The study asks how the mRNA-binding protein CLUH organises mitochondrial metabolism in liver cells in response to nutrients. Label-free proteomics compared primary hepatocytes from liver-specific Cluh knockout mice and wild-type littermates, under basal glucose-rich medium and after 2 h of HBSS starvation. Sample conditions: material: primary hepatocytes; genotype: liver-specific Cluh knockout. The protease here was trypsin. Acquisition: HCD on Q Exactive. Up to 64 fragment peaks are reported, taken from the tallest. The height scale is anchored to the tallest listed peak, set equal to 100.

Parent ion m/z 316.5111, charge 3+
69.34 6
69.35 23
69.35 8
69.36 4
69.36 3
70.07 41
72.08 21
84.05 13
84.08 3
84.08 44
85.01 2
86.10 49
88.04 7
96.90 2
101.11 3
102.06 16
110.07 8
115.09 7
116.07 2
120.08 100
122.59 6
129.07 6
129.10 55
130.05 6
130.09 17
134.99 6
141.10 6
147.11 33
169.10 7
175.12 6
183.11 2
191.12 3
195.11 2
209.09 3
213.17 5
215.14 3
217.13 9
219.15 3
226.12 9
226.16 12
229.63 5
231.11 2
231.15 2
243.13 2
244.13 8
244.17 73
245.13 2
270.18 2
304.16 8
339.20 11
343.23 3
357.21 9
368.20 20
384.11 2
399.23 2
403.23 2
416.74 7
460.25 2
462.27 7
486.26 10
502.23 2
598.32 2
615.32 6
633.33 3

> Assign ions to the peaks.
| m/z | ion |
|---|---|
| 70.07 | imm. P |
| 84.05 | imm. E-H2O |
| 84.08 | imm. K-NH3 |
| 86.10 | imm. L/I |
| 88.04 | a1 |
| 101.11 | imm. K |
| 102.06 | imm. E |
| 120.08 | imm. F |
| 122.59 | y2++ |
| 129.10 | y1-H2O |
| 130.09 | y1-NH3 |
| 141.10 | AP-CO internal |
| 147.11 | y1 |
| 169.10 | AP internal |
| 215.14 | LE-CO internal |
| 226.12 | b2-H2O |
| 226.16 | y2-H2O |
| 243.13 | LE internal |
| 244.13 | b2 |
| 244.17 | y2 |
| 339.20 | b3-H2O |
| 357.21 | b3 |
| 462.27 | y4 |
| 486.26 | b4 |
| 615.32 | b5-H2O |
| 633.33 | b5 |

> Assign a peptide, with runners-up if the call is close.
DKLEFAPK
P(correct): 99%
Other contenders: none in contention

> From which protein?
Small integral membrane protein 12 (Smim12, Q78RX3), residues 74 to 81.